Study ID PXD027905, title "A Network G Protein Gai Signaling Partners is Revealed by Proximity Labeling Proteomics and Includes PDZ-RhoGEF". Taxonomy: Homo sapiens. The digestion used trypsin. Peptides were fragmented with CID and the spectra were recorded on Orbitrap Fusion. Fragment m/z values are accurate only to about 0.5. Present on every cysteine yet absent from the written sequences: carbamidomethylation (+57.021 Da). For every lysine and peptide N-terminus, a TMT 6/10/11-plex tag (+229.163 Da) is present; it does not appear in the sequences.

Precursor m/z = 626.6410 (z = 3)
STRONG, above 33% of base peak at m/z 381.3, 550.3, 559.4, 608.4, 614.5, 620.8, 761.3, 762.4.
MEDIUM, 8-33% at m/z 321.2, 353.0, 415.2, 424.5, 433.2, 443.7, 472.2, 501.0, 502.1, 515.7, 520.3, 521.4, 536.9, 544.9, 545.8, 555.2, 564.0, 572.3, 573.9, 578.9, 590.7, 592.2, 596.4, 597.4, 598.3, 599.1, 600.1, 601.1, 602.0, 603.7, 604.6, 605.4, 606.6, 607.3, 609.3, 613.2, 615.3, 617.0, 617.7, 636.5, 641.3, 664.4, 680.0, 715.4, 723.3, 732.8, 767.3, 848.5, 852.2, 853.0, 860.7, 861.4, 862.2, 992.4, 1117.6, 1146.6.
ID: RSVCPGGSSPGSSSGGGR
Confidence: 0.99
Runners-up: none in contention
Molecular formula: C70[13C]4H125N26[15N]O28S
Theoretical neutral mass: 1876.9013 Da
Bonds covered: 10 of 17
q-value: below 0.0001
Source protein: Ankyrin repeat domain-containing protein SOWAHC (SOWAHC, Q53LP3)
Location: 218-235
Taxon: Homo sapiens
Neutral mass: 1876.901 Da
Order not shown by the fragments: R1-V3, P5-G6, G7-S8, G15-R18
Matched peaks: b9^2 at 559.4, y9 at 761.3, precursor-H2O^3 at 620.8, y9^2 at 381.3, y9 M+1 at 762.4, b9-H2O^2 at 550.3, y14^2 at 573.9, b4-NH3 at 715.4, b11^2 at 636.5, y7 at 607.3, y8 at 664.4, b12^2 at 680.0, y6 at 520.3, y12 at 992.4, b13^2 at 723.3, b14^2 at 767.3, b3 at 572.3, y14 at 1146.6, y5 at 433.2, b5^2 or y5-H2O at 415.2, y10 at 848.5, b9 at 1117.6